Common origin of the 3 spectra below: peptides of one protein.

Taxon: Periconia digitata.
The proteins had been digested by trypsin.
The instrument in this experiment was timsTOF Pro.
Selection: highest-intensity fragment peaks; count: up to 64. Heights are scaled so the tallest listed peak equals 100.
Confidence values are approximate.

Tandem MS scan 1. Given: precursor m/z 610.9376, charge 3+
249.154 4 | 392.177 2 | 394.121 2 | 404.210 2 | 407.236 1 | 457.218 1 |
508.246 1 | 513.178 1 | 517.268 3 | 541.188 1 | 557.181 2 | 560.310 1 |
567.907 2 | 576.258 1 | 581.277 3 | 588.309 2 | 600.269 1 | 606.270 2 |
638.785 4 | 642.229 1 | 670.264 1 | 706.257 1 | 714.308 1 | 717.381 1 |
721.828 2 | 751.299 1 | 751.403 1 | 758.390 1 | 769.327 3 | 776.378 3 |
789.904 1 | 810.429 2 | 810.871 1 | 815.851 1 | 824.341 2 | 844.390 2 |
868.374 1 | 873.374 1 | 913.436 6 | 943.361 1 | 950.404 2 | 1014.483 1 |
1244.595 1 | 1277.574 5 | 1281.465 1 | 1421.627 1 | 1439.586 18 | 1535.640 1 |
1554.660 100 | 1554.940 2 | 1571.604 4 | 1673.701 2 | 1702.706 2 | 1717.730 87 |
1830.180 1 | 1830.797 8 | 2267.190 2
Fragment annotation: 404.21: y3 | 606.27: y5 | 776.38: y7 | 913.44: y8 | 457.22: y8++ | 1014.48: y9 | 581.28: y10++ | 638.79: y11++ | 1554.66: y13 | 1717.73: y14 | 392.18: b3 | 670.26: b5 | 714.31: b12++ | 1421.63: y12-H2O | 769.33: y13-NH3++ | 249.15: a2 | 1830.80: prec | 394.12: int DYD | 541.19: int DYDF | 557.18: int YDYD
Proposed peptide: IYDYDFTHGLSDEQK
Reliability: 99%

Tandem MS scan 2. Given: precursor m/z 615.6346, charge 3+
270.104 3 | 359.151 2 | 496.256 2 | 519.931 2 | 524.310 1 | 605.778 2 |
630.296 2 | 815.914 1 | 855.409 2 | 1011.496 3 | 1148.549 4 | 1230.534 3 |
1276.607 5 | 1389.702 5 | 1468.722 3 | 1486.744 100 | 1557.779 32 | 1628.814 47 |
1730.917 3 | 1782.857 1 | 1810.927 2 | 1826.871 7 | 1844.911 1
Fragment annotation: 524.31: y4 | 855.41: y7 | 1011.50: y9 | 1148.55: y10 | 1276.61: y11 | 1389.70: y12 | 1486.74: y13 | 1557.78: y14 | 519.93: y14+++ | 1628.81: y15 | 359.15: b4 | 630.30: y11-NH3++ | 1468.72: y13-H2O | 270.10: b3-H2O
Proposed peptide: DTAAPLQHGVDESYTLK
Reliability: 99%

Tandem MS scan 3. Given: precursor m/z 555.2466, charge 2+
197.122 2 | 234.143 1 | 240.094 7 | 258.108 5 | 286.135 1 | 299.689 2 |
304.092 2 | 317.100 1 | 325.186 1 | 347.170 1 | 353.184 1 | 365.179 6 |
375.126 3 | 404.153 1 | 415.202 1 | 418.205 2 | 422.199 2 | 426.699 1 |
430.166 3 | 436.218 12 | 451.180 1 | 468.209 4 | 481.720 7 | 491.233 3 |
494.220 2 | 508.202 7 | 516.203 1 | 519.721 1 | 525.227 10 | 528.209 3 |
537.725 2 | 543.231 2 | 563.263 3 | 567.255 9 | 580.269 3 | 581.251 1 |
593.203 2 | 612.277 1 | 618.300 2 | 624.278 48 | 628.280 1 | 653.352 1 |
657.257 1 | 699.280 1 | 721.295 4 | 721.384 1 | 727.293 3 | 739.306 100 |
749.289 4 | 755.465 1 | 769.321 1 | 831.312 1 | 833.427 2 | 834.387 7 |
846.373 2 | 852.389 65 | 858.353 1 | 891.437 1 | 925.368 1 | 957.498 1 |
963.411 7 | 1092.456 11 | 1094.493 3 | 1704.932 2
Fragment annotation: 234.14: y2 | 365.18: y3 | 436.22: y4 | 567.26: y5 | 624.28: y6 | 739.31: y7 | 852.39: y8 | 426.70: y8++ | 258.11: b2 | 543.23: b5 | 347.17: y3-H2O | 418.21: y4-H2O | 721.30: y7-H2O | 834.39: y8-H2O | 963.41: y9-NH3 | 481.72: y9-H2O++ | 240.09: b2-H2O | 353.18: b3-H2O | 468.21: b4-H2O | 525.23: b5-H2O | 657.26: b6-NH3 | 727.29: b7-H2O | 858.35: b8-H2O | 286.14: int IDG | 304.09: int DGM
Proposed peptide: EQIDGMAMSK
Reliability: 99%

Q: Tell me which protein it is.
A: Beta-hexosaminidase (PDIGIT_LOCUS11909, A0A9W4UMM9).

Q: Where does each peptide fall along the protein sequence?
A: DTAAPLQHGVDESYTLK (123-139), EQIDGMAMSK (210-219), IYDYDFTHGLSDEQK (500-514).

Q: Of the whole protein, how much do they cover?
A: The sequence coverage is 42 of 614 residues, equal to 7%.